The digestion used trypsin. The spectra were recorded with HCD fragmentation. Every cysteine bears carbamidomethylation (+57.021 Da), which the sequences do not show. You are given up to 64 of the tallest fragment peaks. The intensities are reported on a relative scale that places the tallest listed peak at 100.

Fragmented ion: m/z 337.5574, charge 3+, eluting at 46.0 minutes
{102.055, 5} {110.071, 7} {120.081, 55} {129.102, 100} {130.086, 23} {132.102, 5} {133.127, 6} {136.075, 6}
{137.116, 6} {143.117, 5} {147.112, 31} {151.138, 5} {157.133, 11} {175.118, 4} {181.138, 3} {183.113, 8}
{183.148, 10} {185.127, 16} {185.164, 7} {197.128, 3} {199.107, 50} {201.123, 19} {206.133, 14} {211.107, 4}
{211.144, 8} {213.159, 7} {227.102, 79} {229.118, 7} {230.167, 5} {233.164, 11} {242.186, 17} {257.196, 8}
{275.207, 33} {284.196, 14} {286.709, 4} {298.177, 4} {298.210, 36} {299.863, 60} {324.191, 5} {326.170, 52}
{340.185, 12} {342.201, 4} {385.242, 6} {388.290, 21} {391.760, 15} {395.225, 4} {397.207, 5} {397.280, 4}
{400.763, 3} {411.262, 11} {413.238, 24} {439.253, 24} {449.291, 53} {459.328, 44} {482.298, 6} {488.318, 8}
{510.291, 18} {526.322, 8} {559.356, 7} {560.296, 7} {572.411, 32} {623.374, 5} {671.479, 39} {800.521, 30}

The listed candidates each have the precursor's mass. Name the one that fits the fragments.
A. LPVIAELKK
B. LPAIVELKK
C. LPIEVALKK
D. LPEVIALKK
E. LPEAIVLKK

Option D: LPEVIALKK.

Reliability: 99%
Assignments: 147.112 = y1 | 275.207 = y2 | 388.290 = y3 | 459.328 = y4 | 230.167 = y4^2 | 572.411 = y5 | 286.709 = y5^2 | 671.479 = y6 | 800.521 = y7 | 400.763 = y7^2 | 449.291 = y8^2 | 299.863 = y8^3 | 211.144 = b2 | 340.185 = b3 | 439.253 = b4 | 623.374 = b6 | 129.102 = y1-18 | 130.086 = y1-17 | 257.196 = y2-18 | 391.760 = y7-18^2 | 183.148 = a2 | 411.262 = a4 | 284.196 = internal VIA | 298.210 = internal IAL | 324.191 = internal EVI-18 | 326.170 = internal PEV | 342.201 = internal EVI | 397.280 = internal VIAL | 413.238 = internal EVIA | 510.291 = internal PEVIA | 102.055 = E immonium